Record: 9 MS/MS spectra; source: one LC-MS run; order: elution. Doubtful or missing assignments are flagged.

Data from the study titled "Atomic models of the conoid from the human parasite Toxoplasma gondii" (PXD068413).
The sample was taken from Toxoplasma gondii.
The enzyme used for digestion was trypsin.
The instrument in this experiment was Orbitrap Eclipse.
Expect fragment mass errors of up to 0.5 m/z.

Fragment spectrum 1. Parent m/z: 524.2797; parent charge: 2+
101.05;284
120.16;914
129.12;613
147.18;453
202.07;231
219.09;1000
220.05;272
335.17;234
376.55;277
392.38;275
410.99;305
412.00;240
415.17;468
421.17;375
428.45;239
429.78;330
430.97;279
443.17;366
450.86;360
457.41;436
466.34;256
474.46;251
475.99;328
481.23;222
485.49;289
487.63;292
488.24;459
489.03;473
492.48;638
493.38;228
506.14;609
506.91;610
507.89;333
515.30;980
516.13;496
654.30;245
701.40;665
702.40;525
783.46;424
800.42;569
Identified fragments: -
Assignment: no reliable match

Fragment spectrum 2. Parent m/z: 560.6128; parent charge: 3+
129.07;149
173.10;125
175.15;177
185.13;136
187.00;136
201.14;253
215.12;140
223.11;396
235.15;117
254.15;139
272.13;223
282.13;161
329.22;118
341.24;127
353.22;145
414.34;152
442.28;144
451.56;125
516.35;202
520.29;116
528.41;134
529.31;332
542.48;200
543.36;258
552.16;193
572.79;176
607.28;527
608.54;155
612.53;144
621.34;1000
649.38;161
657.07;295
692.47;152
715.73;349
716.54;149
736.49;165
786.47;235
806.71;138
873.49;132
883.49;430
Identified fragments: -
Assignment: no reliable match

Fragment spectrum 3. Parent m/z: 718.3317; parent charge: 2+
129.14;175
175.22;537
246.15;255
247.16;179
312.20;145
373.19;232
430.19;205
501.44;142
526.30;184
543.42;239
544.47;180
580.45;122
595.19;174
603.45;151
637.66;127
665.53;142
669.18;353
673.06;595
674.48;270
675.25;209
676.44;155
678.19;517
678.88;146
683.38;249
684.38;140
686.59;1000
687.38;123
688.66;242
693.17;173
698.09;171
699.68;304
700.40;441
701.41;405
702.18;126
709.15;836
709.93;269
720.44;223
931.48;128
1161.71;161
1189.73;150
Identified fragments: y(1)+ at 175.22; y(2)+ at 246.15; prec-H2O++ at 709.15
Assignment: GRGSPYGEGEAEAR (55%) / something else (45%)

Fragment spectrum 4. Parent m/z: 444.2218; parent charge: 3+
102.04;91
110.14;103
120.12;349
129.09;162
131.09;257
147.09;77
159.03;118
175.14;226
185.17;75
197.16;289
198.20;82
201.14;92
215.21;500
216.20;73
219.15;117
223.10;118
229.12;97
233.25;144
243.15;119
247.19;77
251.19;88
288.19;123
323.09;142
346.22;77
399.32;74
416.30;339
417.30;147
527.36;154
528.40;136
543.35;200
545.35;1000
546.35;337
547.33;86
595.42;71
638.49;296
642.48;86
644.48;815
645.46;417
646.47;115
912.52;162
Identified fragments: y(1)+ at 147.09; y(7)+ at 912.52; b(2)+ at 159.03; y(1)-H2O+ at 129.09; b(3)-H2O+ at 288.19; a(2)+ at 131.09; imm(F) at 120.12
Assignment: SAFLTEEDYKK (30%) / something else (70%)

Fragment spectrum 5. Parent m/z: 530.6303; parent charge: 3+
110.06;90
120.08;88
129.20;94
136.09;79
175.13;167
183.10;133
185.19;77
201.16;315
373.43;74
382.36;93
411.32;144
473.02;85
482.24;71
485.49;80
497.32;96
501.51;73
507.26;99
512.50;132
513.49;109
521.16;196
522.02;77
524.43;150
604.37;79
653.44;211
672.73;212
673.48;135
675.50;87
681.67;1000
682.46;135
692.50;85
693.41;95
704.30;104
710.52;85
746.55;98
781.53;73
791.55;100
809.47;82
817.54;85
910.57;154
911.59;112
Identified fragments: y(1)+ at 175.13; y(3)+ at 411.32; y(4)+ at 524.43; y(5)+ at 653.44; y(6)+ at 781.53; y(11)++ at 681.67; b(4)+ at 482.24; b(6)+ at 710.52; b(7)+ at 809.47; b(12)+++ at 473.02; y(4)-NH3+ at 507.26; y(6)-H2O++ at 382.36; b(6)-H2O+ at 692.50; b(7)-H2O+ at 791.55; a(2)+ at 201.16; imm(H) at 110.06
Assignment: EVPRVEVQEIVHR (99%)

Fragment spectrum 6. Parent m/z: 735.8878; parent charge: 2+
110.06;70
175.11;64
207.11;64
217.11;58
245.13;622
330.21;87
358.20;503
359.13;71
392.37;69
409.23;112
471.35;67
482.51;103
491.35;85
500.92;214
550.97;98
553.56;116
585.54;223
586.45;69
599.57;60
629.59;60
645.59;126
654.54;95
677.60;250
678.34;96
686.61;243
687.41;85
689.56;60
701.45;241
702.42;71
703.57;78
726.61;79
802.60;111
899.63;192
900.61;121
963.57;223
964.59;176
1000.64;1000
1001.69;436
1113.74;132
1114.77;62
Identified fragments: -
Assignment: unidentified

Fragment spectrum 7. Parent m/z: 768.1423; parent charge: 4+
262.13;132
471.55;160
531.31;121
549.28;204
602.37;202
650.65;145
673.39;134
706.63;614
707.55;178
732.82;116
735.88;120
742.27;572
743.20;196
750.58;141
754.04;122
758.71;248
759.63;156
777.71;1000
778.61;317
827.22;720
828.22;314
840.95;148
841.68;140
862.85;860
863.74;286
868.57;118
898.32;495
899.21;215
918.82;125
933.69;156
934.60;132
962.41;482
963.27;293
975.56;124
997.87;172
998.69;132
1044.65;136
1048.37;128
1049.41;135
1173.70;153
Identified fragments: -
Assignment: no peptide assigned

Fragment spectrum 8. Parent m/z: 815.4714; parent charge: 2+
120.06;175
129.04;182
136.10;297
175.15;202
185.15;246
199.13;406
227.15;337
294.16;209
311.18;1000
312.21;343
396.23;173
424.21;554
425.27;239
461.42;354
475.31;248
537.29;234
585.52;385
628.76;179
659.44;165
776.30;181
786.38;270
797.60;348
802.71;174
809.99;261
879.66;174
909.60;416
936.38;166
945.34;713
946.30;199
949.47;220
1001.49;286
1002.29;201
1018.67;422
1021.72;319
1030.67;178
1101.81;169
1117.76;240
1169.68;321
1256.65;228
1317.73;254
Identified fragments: y(1)+ at 175.15; y(8)+ at 1018.67; y(9)+ at 1117.76; y(8)-NH3+ at 1001.49; a(2)+ at 185.15; imm(F) at 120.06
Assignment: LVTAQVDQLFQVLR (60%) / something else (40%)

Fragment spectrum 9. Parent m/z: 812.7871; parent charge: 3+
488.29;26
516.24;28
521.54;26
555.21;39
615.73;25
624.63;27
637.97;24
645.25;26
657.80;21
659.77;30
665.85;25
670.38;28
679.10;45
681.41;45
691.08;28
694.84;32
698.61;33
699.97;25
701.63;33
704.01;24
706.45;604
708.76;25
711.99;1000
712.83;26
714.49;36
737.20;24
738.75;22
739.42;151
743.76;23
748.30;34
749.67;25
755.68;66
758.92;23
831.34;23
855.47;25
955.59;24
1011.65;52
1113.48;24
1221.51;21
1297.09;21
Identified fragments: -
Assignment: none found